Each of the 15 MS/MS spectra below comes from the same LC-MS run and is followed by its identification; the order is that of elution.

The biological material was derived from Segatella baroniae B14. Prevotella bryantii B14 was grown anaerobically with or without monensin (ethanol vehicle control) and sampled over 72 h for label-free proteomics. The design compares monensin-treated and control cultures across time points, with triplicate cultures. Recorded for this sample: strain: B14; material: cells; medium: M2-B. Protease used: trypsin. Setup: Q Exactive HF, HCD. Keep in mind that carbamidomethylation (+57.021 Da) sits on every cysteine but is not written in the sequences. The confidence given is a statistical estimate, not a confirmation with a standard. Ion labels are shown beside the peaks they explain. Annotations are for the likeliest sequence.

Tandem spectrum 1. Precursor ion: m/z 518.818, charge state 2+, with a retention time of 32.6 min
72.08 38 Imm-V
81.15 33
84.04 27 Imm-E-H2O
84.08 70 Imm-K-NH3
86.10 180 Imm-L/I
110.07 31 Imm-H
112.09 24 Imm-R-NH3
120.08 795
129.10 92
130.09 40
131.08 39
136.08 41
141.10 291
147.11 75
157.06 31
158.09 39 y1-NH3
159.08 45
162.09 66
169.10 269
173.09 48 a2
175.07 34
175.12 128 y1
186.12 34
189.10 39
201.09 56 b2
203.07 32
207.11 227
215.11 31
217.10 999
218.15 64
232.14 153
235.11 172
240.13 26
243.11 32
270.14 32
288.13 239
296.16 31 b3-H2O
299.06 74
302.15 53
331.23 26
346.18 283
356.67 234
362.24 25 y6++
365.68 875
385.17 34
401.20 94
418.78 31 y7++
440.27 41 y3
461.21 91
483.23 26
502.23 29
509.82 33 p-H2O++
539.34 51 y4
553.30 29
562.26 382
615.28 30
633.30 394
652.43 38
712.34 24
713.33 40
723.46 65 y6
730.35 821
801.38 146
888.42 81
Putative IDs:
- EALALVHKR (prob. 0.90)
Likely also present: FSAPATDNGR/2 at m/z 518.25, with y2 232.14, b2 235.11, y3 346.18, y4 461.21, y5 562.26, y6 633.30, y7 730.35, y8 801.38, y9 888.42

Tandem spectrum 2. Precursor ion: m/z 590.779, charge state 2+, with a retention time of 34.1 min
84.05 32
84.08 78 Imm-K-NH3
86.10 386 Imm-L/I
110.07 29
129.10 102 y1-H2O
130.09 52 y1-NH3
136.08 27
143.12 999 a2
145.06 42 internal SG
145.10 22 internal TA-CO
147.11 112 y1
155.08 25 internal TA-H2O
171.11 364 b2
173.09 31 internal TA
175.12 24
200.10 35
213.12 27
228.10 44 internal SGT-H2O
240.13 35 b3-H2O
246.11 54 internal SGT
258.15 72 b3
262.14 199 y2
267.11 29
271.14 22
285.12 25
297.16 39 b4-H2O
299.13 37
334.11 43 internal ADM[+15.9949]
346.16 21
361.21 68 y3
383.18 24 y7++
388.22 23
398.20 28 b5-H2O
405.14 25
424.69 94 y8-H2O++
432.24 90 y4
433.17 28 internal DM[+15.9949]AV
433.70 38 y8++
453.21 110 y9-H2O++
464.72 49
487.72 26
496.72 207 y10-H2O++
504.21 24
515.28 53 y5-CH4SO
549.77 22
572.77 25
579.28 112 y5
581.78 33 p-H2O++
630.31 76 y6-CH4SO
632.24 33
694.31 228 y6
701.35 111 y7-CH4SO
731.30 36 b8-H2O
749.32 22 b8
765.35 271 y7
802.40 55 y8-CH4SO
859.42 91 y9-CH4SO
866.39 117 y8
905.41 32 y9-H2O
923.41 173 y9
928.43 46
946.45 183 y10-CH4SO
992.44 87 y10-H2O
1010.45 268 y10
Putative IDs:
- GLSGTADM[+15.9949]AVDK (prob. 0.99)

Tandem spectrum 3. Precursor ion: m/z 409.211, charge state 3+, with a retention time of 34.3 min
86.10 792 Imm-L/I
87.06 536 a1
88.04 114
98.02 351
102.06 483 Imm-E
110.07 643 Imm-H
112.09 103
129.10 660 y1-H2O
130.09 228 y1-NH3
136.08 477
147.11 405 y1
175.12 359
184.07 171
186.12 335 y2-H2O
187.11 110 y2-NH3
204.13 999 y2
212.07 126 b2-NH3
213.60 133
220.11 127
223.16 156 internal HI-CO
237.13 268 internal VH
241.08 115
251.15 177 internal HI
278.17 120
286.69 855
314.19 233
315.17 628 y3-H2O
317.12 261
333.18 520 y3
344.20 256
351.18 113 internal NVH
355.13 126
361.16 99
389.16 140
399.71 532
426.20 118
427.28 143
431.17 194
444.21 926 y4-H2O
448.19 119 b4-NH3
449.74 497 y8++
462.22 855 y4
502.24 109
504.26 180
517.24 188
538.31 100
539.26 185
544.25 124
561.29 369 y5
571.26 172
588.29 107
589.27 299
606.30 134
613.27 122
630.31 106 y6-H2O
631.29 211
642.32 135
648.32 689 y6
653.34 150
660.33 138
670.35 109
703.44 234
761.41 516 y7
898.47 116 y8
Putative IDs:
- NNVHISVEEGK (prob. 0.99)

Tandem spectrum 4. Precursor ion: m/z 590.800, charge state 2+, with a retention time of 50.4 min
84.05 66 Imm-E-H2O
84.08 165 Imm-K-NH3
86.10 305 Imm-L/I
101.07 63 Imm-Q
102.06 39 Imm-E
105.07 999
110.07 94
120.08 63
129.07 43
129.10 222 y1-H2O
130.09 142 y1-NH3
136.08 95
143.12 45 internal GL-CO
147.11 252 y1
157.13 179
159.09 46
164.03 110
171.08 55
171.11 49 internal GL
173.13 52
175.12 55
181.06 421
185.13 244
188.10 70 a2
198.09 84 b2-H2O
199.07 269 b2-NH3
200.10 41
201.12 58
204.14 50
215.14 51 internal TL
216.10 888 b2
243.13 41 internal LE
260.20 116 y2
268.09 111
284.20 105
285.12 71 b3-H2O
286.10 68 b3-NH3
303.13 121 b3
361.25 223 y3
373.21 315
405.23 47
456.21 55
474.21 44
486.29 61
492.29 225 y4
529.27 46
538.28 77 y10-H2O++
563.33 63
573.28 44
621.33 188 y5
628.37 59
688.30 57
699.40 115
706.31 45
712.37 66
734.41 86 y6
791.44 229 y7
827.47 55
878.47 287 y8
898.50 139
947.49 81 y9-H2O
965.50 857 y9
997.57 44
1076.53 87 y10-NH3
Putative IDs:
- SQSSGLEMTLK (prob. 0.90)

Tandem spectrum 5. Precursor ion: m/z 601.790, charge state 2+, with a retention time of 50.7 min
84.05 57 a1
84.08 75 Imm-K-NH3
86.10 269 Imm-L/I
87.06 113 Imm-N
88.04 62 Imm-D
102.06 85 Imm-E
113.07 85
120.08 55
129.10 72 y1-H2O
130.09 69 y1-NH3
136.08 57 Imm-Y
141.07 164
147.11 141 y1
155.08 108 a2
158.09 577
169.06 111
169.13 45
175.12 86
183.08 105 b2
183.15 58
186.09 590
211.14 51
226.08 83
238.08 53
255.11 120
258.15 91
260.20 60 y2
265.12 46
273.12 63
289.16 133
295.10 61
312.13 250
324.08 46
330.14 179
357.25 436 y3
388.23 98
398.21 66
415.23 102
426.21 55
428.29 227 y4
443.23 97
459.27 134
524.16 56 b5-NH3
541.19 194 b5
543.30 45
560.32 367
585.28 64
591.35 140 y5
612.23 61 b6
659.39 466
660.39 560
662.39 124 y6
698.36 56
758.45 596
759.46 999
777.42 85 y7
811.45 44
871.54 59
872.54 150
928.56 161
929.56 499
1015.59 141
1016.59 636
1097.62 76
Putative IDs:
- [-17.0265]-QAENDAYAPLK (prob. 0.99)

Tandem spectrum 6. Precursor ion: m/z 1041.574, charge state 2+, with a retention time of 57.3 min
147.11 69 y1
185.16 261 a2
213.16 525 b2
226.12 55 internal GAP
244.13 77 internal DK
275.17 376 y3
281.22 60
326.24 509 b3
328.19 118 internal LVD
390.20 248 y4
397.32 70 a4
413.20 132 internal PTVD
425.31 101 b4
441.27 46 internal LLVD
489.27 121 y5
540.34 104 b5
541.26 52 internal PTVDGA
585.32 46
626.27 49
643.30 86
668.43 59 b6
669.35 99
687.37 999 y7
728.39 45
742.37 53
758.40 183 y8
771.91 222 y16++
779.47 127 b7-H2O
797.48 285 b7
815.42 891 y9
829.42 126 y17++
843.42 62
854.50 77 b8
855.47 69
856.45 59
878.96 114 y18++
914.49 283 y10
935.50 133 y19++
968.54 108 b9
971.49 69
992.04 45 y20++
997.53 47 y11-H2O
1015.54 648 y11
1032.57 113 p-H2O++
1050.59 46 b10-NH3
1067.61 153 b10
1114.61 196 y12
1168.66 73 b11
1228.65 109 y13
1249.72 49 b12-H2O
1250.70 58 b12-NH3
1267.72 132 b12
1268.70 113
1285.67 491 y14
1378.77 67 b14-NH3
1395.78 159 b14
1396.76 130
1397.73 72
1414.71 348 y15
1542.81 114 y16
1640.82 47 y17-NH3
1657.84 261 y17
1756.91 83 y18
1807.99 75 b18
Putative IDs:
- VLLVDKEGNVTVGAPTVDGAK (prob. 0.99)

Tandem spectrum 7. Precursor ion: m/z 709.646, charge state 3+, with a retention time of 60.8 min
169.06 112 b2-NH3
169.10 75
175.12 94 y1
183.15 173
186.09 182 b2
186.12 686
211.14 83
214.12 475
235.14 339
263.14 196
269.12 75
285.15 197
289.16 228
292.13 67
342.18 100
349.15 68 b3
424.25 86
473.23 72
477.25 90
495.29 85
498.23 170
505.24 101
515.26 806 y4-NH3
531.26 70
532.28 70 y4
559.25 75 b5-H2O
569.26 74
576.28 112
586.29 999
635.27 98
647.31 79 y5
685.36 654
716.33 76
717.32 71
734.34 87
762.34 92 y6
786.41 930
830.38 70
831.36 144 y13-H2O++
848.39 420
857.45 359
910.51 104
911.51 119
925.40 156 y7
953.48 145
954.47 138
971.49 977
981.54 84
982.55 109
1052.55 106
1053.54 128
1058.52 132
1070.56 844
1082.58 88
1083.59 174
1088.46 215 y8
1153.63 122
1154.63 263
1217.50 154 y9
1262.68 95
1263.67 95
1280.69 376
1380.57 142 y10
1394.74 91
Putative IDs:
- GQYVEGLYEYYDDNKDR (prob. 0.99)
Likely also present: NVAGYASANPIVNATVAPENR/3 at m/z 710.03, with b2 214.12, b3 285.15, y2 289.16, b4 342.18, b5 505.24, b6 576.28, y5 586.29, y6 685.36, b8 734.34, y7 786.41, b9 848.39, y8 857.45, y9 971.49, b11 1058.52, y10 1070.56, y12 1280.69, y13 1394.74

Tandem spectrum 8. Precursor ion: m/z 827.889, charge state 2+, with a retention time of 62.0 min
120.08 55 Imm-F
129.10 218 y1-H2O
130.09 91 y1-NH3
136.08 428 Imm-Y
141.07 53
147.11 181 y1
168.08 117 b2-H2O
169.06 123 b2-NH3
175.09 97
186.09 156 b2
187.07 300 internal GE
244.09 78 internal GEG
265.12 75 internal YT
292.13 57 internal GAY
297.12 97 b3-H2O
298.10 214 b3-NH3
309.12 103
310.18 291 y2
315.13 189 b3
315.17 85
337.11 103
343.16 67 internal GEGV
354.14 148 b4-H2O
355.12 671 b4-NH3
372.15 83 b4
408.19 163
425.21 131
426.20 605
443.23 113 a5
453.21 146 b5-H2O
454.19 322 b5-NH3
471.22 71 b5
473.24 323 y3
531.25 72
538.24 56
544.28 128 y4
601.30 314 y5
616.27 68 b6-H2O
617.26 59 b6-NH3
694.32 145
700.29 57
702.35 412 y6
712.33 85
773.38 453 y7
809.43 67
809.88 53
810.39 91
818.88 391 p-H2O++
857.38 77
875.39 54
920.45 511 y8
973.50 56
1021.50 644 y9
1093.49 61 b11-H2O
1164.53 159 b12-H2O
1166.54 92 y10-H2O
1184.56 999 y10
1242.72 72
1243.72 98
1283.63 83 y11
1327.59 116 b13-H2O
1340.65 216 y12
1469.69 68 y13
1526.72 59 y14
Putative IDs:
- QGEGVYTFATGAYYK (prob. 0.99)

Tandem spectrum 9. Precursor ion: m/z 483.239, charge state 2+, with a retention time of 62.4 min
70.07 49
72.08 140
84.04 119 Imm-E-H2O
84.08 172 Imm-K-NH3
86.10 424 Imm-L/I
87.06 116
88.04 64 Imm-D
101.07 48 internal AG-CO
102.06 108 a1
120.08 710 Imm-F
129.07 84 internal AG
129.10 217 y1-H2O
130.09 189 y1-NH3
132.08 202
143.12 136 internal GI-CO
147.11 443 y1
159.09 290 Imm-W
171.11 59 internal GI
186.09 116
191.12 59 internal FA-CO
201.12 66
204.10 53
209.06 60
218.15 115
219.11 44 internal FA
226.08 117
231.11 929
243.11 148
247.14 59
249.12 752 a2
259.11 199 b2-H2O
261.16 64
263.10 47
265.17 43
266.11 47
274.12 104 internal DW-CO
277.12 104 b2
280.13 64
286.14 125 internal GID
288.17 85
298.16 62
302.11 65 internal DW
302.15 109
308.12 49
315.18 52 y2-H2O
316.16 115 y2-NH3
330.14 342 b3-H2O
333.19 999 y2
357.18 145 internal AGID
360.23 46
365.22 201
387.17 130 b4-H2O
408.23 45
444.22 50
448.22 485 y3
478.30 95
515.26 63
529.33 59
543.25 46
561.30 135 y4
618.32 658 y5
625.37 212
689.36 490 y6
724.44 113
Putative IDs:
- EFAGIDWK (prob. 0.99)
Likely also present: NQVFLFAK/2 at m/z 483.77, with y2 218.15, b2 243.11, y3 365.22, y4 478.30, y5 625.37, y6 724.44

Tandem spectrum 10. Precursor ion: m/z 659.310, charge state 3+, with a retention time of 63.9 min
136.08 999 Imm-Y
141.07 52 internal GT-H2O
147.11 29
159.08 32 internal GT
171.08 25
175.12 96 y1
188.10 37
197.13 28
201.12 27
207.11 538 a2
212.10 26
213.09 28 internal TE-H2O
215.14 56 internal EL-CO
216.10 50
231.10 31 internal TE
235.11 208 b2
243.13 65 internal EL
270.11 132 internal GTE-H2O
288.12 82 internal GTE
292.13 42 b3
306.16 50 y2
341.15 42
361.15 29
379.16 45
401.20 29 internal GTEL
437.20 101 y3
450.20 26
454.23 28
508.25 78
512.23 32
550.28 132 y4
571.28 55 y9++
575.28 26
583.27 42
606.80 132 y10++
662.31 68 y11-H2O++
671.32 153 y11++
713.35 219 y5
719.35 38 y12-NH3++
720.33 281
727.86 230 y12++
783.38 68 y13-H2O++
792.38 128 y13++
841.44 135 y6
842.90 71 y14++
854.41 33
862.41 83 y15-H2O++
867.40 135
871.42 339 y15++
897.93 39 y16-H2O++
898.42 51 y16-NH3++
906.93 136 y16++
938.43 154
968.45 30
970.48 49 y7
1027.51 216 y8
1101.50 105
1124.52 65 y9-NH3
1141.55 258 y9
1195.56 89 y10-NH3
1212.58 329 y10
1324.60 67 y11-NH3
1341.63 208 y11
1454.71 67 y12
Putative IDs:
- YAGTELEANGEKYLMMR (prob. 0.99)
Likely also present: NTYAFPDFEGR/2 at m/z 658.80, with b2 216.10, b3 379.16, b4 450.20, y4 508.25, y6 720.33, y7 867.40, y8 938.43, y9 1101.50

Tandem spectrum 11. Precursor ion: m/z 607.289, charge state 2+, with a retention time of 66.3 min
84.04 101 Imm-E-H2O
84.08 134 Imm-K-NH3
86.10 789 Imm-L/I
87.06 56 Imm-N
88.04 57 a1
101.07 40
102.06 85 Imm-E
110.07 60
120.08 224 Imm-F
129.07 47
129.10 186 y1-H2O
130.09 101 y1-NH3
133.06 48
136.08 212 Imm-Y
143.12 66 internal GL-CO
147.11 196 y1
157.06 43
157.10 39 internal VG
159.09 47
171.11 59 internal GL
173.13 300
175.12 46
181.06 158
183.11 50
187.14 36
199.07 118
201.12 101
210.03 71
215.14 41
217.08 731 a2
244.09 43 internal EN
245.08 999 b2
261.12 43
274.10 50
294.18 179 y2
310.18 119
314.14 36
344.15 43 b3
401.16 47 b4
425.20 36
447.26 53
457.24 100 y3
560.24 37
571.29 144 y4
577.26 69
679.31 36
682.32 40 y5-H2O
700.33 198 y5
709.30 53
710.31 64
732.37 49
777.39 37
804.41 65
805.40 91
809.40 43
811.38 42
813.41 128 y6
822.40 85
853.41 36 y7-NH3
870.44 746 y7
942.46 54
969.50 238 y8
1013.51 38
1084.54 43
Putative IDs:
- DEVGLENYFK (prob. 0.99)

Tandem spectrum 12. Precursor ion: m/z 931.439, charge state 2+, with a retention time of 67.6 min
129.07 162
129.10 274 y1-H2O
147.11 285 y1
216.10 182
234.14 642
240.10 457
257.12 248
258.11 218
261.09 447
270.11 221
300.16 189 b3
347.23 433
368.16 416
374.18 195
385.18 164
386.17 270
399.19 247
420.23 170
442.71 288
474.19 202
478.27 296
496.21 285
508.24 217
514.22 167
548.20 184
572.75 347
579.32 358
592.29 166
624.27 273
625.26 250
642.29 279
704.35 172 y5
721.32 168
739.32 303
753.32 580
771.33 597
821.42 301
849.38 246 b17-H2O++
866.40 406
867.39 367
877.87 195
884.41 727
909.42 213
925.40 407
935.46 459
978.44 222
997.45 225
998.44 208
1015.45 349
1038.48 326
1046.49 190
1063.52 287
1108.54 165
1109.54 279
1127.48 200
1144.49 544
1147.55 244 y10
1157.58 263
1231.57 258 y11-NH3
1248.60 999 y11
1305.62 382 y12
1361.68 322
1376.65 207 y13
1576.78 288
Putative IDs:
- DALDAAGTGSDIAHWSFK (prob. 0.90)

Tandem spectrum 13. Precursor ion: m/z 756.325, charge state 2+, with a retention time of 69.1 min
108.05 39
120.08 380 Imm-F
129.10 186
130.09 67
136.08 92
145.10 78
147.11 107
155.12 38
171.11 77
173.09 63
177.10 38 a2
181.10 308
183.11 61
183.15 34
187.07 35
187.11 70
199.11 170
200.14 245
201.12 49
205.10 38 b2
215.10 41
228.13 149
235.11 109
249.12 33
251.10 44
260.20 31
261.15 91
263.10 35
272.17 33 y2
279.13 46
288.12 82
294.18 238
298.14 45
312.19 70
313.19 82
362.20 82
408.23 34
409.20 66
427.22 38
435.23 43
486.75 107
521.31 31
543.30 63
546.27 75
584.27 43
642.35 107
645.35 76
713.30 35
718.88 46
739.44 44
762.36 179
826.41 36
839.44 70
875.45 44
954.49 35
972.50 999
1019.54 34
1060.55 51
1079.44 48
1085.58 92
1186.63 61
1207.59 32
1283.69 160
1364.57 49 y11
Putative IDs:
- FGGETDNWM[+15.9949]WPR (prob. 0.85)
- another sequence or form (prob. 0.15)
Likely also present: NLPTLPIGNSDELK/2 at m/z 755.91, with y1 147.11, b2 228.13, y2 260.20, y7 762.36, y8 875.45, y9 972.50, y10 1085.58, y11 1186.63, y12 1283.69

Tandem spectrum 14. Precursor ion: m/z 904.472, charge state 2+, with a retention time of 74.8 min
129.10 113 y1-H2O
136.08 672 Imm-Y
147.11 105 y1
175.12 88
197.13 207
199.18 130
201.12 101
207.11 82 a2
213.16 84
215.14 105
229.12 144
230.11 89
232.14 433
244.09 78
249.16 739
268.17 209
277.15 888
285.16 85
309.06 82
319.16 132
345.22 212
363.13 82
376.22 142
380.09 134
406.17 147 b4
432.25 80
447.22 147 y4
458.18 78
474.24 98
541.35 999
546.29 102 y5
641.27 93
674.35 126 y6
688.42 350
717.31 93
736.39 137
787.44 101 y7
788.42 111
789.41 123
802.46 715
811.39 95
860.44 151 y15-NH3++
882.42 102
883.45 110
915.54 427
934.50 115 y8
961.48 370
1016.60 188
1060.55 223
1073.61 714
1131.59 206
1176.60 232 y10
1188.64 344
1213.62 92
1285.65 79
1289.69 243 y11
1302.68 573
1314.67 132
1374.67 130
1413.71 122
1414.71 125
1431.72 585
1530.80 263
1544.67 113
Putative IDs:
- AYNGIINQFIQVNADK (prob. 0.98)
Likely also present: YLVENDGTINFPVIGR/2 at m/z 903.97, with y1 175.12, y2 232.14, b2 277.15, y3 345.22, b3 376.22, y5 541.35, y6 688.42, y7 802.46, y8 915.54, y9 1016.60, y10 1073.61, y11 1188.64, y12 1302.68, y13 1431.72, y14 1530.80

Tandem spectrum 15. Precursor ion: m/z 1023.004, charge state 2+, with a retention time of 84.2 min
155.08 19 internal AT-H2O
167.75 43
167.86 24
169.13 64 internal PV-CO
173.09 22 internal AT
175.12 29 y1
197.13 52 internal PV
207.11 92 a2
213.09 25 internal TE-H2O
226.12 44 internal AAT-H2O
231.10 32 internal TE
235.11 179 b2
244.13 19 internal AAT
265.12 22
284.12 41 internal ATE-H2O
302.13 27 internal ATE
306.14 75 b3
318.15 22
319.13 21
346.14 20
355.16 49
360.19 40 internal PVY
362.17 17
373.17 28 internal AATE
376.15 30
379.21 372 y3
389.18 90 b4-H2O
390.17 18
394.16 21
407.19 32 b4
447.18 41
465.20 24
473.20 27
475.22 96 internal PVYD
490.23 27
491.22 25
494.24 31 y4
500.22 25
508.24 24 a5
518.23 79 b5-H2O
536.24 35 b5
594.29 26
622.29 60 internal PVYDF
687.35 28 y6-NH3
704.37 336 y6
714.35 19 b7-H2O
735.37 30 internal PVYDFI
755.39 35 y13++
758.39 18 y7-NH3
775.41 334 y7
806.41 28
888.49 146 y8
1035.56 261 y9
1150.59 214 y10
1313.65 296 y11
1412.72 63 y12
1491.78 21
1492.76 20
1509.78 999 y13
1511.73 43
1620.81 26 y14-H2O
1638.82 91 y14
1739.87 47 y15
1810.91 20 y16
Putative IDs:
- YAATEPVYDFIAPIDGFR (prob. 0.99)